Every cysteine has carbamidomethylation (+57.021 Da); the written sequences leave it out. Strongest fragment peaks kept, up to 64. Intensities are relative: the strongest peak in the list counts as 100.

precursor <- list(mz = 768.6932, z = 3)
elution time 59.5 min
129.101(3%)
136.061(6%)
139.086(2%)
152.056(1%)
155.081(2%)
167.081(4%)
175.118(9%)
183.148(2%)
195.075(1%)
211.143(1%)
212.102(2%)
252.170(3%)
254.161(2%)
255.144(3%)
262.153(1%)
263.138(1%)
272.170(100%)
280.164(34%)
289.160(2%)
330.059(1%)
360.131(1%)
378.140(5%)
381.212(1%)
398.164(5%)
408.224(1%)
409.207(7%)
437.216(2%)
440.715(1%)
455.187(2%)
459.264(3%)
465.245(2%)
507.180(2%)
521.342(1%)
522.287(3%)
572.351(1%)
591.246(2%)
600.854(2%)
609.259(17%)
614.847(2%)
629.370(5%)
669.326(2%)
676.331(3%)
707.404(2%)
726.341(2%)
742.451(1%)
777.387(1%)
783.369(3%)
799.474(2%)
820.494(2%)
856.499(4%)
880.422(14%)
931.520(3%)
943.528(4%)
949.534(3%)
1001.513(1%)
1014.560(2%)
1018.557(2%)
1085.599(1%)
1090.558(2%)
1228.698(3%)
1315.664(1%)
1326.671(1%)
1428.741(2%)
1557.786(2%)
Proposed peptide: S(ph)PLELGEKLS(ph)PLPGGPGAGDPR
Assignment confidence: near certain, 99%
Not ruled out: none close
PTMs: phosphorylation on S1 and phosphorylation on S10; Precursor error: -1.0 ppm; Explained intensity: 68%; Backbone bonds with an ion: 9 of 21; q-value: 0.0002; Protein match: NGFI-A-binding protein 2 (Nab2, Q61127); Taxon: Mus musculus
Matched peaks: y2 272.170, b3-H3PO4 280.164, y10 880.422, y1 175.118, b4-H3PO4 409.207, b3 378.140, internal PGAGD 398.164, b2-H3PO4 167.081, y2-NH3 255.144, b9-H3PO4 949.534, b5-H3PO4 522.287, y9 783.369, internal PL-CO 183.148, internal PGG 212.102, y7 669.326, y2-H2O 254.161, internal PG 155.081, y12 1090.558, b4 507.180, y8 726.341, internal PL 211.143, y10^2 440.715, b12-H3PO4 1326.671, b3-H2O 360.131

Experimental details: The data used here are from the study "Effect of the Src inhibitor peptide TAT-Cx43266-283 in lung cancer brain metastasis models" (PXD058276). Organism of origin: Mus musculus. The study tests whether the Src inhibitor peptide TAT-Cx43266-283 acts against lung cancer brain metastasis, using cancer stem cells from the murine LLC lung cancer line in vitro and as intracranial implants in immunocompetent mice. Phosphoproteomics of cells or brain tumour tissue was used to find signalling pathways changed by the peptide. Conditions of this sample: extract: phosphopeptides (titanium dioxide enrichment). The peptides result from digestion with trypsin. Instrument | Q Exactive.